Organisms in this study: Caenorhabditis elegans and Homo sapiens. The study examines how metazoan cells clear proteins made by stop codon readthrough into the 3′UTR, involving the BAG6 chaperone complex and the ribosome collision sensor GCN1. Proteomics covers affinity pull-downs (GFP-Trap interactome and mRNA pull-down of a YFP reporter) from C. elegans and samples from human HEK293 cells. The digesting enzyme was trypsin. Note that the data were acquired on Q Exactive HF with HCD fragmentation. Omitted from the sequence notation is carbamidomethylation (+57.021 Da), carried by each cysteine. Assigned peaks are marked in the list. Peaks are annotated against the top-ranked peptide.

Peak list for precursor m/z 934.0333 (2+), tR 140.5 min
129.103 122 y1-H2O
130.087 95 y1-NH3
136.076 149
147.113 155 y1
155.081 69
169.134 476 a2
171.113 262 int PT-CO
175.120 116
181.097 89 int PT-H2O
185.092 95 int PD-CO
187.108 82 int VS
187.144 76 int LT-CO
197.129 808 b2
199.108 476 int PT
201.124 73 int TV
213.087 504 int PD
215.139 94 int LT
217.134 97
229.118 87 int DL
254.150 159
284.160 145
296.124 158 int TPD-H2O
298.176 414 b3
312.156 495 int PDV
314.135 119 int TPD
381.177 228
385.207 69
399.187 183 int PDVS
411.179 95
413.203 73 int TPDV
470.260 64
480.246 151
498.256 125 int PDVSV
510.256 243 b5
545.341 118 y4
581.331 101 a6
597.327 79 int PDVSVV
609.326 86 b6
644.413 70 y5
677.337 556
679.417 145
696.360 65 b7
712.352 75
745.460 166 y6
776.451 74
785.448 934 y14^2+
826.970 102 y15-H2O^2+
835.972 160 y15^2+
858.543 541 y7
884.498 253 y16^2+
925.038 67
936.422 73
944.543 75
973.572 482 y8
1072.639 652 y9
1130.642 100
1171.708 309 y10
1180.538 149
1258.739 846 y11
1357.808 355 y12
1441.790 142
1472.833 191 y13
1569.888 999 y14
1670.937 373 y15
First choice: VPTPDVSVVDLTVRLEK
Posterior probability: 99%
Formula: C83H143N21O27
Bonds covered: 14 of 16
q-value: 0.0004
Measured neutral mass: 1866.052 Da